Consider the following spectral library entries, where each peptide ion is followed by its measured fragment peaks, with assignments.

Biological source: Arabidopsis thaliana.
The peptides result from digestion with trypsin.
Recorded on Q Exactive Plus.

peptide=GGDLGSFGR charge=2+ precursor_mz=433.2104
60.045,"10" immonium S
61.011,"3"
70.066,"29"
72.081,"20"
72.470,"5"
74.061,"17"
84.045,"6"
84.081,"17"
86.097,"100" immonium L/I
87.056,"6" a2
88.040,"7" immonium D
98.985,"49"
101.071,"6"
104.053,"32"
110.071,"17"
115.050,"10" b2
116.071,"5"
120.081,"15" immonium F
129.102,"25"
130.086,"8"
136.076,"15"
143.081,"6"
147.113,"15"
148.097,"4"
158.092,"7" y1-NH3
159.092,"4"
161.092,"9"
169.134,"6"
173.128,"13"
175.119,"12" y1
185.165,"4"
188.074,"9"
197.128,"5"
199.180,"4"
200.139,"5"
201.123,"13"
202.082,"5" a3
204.134,"8"
208.953,"11"
210.950,"17"
223.155,"4"
227.103,"4"
230.077,"20" b3
232.141,"5" y2
233.095,"16"
242.150,"5"
249.160,"5"
261.090,"17"
315.166,"4"
317.218,"4"
363.180,"9"
376.183,"4"
379.210,"5" y3
446.199,"3"
466.239,"11" y4
489.267,"3"
491.239,"10"
523.262,"38" y5
545.338,"4"
604.324,"24"
636.351,"5" y6
640.345,"5"
733.364,"10" y7-H2O
769.385,"5"
Probability: 99%

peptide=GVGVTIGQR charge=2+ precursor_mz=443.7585
70.066,"7"
72.082,"49" immonium V
74.061,"6" immonium T
84.045,"2" immonium Q-NH3
84.081,"17"
86.097,"27" immonium L/I
87.056,"5"
88.040,"5"
101.071,"2" immonium Q
110.072,"13"
116.071,"3"
120.081,"5"
129.103,"100" a2
130.087,"9"
136.076,"4"
141.102,"2"
143.082,"2"
147.113,"12"
157.097,"23" b2
159.077,"3"
161.092,"2"
169.097,"3"
173.128,"3" internal-VT-CO
175.119,"7" y1
185.164,"2"
186.124,"15" a3
187.072,"4"
187.144,"5" internal-TI-CO
188.071,"2"
195.088,"3"
201.124,"3" internal-VT
211.145,"2"
214.119,"21" b3
215.140,"3" internal-TI
230.150,"2"
240.135,"2" internal-GVT-H2O
246.181,"2"
248.161,"2"
253.092,"2"
258.145,"3" internal-GVT
267.181,"3"
272.172,"5"
276.145,"3"
285.192,"11" a4
294.157,"2"
313.188,"2" b4
328.680,"2"
343.173,"2" y3-NH3
356.710,"3" y7-H2O^2
360.199,"13" y3
365.679,"4"
385.679,"2"
394.191,"5"
427.219,"4"
434.758,"6" parent-H2O^2
473.283,"11" y4
574.332,"41" y5
585.276,"3"
593.295,"2"
672.400,"4"
673.403,"6" y6
684.348,"2"
730.422,"36" y7
787.368,"2"
Probability: 99%

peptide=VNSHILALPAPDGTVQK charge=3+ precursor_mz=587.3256
129.102,"6" y1-H2O
130.086,"5" y1-NH3
136.075,"3"
141.102,"29" internal-PA-CO
147.112,"8" y1
157.108,"5"
157.133,"3"
169.097,"26" internal-PA
175.119,"6"
185.092,"3" internal-PD-CO
213.086,"5" internal-PD
225.170,"5"
228.134,"3" internal-VQ
240.133,"5"
242.196,"3"
257.160,"5" y2-H2O
258.143,"8" y2-NH3
270.108,"4" internal-PDG
275.171,"10" y2
339.139,"3" internal-NSH
353.145,"7"
371.155,"6" internal-PDGT
372.697,"51" y7^2
374.238,"5" y3
410.214,"4" a4
410.755,"3"
416.734,"6"
424.220,"2"
438.209,"13" b4
442.228,"3"
452.216,"10"
456.742,"9" y9^2
470.224,"6" internal-PDGTV
522.302,"3"
523.299,"9" a5
532.308,"23" y5
551.293,"21" b5
565.311,"5"
578.827,"10"
598.281,"9" internal-PDGTVQ
616.293,"3"
622.328,"7"
636.343,"13"
647.333,"17" y6
664.376,"17" b6
668.369,"4"
707.417,"9" a7
717.397,"4" b7-H2O
718.394,"5"
726.378,"5" y7-H2O
727.372,"3"
735.413,"59" b7
744.387,"100" y7
749.431,"10"
815.424,"17" y8
820.499,"6" a8
830.490,"4" b8-H2O
831.478,"3" b8-NH3
832.469,"4"
848.497,"49" b8
904.490,"9"
912.476,"30" y9
928.519,"3" b9-NH3
1017.574,"5"
Probability: 99%